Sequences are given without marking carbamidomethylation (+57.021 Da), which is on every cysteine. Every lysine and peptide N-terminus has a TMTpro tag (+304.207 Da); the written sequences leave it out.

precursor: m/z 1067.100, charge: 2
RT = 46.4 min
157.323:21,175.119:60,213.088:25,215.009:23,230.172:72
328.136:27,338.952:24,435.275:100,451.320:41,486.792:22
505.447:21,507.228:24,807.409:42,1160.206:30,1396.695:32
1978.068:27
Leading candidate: KLFEAEEQDLFR (prob. 90%)
Modified residues: only the fixed ones; Elemental formula: C85[13C]14H155N19[15N]4O28; Share of listed intensity explained: 40%; Bond coverage: 4 of 11; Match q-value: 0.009; Source protein: EH domain-containing protein 3 (Ehd3, Q9QXY6)
Labelled peaks:
175.119: y1
435.275: y3
807.409: y6
1396.695: y11

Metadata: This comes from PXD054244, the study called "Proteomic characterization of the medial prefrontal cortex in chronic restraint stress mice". The sample comes from Mus musculus. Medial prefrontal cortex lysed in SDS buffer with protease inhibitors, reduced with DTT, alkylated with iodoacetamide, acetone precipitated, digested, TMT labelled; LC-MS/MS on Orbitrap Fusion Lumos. The digest was prepared with trypsin. Recorded on Orbitrap Fusion Lumos.